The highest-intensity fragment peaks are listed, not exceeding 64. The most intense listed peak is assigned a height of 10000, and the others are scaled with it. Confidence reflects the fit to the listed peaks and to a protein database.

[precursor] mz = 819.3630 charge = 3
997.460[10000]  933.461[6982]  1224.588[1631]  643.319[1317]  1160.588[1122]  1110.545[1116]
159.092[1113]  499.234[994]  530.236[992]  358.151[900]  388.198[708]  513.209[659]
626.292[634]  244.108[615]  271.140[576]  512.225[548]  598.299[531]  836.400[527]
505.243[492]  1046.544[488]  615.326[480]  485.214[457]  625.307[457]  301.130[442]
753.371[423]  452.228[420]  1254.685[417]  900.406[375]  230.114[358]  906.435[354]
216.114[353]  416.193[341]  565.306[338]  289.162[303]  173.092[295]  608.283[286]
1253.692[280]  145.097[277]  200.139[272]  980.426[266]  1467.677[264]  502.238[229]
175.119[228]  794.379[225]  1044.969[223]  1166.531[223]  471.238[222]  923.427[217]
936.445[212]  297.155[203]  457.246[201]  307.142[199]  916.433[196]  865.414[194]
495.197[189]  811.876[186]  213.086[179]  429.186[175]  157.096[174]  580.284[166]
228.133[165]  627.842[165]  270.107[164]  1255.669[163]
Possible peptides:
#1 VGPDSVQC[Carbamidomethyl]YHFGWSPSFPTC[Carbamidomethyl]K (90%)
Formula: C111H154N28O32S2
Monoisotopic mass: 2455.0725 Da
Precursor mass error: -2.2 ppm
Intensity explained: 7%
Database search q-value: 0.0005
Species: Mus musculus
Precursor neutral mass: 2455.067 Da
Stretches of unproven order: V1-G2, P3-F11, G12-W13, P15-F17, P18-T19, C20-K21
Assignments:
997.460[10000][unknown]  933.461[6982][unknown]  1224.588[1631][unknown]  643.319[1317][unknown]  1160.588[1122][unknown]  1110.545[1116][unknown]
159.092[1113][immonium W]  499.234[994][unknown]  530.236[992][unknown]  358.151[900][unknown]  388.198[708][unknown]  513.209[659][unknown]
626.292[634][unknown]  244.108[615][unknown]  271.140[576][unknown]  512.225[548][unknown]  598.299[531][unknown]  836.400[527][y7]
505.243[492][y4]  1046.544[488][unknown]  615.326[480][unknown]  485.214[457][unknown]  625.307[457][unknown]  301.130[442][unknown]
753.371[423][unknown]  452.228[420][unknown]  1254.685[417][unknown]  900.406[375][unknown]  230.114[358][unknown]  906.435[354][unknown]
216.114[353][unknown]  416.193[341][unknown]  565.306[338][unknown]  289.162[303][unknown]  173.092[295][unknown]  608.283[286][unknown]
1253.692[280][unknown]  145.097[277][unknown]  200.139[272][unknown]  980.426[266][unknown]  1467.677[264][unknown]  502.238[229][unknown]
175.119[228][unknown]  794.379[225][unknown]  1044.969[223][unknown]  1166.531[223][y10]  471.238[222][unknown]  923.427[217][y8]
936.445[212][unknown]  297.155[203][unknown]  457.246[201][unknown]  307.142[199][y2]  916.433[196][unknown]  865.414[194][unknown]
495.197[189][unknown]  811.876[186][unknown]  213.086[179][unknown]  429.186[175][unknown]  157.096[174][b2]  580.284[166][unknown]
228.133[165][unknown]  627.842[165][unknown]  270.107[164][unknown]  1255.669[163][unknown]

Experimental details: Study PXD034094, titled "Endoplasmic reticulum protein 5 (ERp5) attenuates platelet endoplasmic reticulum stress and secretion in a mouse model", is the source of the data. The sample comes from Mus musculus. Enzyme used for proteolysis: trypsin. The peptide ions were fragmented by HCD; the mass spectrometer was Q Exactive HF.